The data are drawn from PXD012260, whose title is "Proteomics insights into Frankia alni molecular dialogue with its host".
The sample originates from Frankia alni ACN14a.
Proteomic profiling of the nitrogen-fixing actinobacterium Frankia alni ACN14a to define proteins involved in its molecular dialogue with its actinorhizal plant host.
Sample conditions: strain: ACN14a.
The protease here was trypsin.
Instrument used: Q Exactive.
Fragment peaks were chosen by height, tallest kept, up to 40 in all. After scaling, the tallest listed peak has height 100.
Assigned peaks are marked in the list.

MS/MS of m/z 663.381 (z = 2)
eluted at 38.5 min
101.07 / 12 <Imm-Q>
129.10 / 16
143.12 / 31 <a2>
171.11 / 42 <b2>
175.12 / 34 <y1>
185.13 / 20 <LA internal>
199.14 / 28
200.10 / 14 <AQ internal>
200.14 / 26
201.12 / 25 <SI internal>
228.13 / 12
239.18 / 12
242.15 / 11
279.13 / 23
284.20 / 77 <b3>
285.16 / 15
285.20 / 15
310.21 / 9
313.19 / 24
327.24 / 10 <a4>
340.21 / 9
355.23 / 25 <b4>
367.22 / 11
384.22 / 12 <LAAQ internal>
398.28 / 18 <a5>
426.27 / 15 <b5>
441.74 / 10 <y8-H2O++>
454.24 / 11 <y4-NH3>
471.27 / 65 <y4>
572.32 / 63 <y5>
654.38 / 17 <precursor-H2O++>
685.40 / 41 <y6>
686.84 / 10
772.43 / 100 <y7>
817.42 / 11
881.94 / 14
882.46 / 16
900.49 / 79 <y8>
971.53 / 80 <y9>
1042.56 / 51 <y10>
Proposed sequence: GILAAQSITPQAR
Confidence: confident, 99%
Molecular formula: C57H100N18O18
Matched intensity: 76%
Backbone bonds with an ion: 9 of 12
Residues whose order the peaks leave open: G1-I2, P10-A12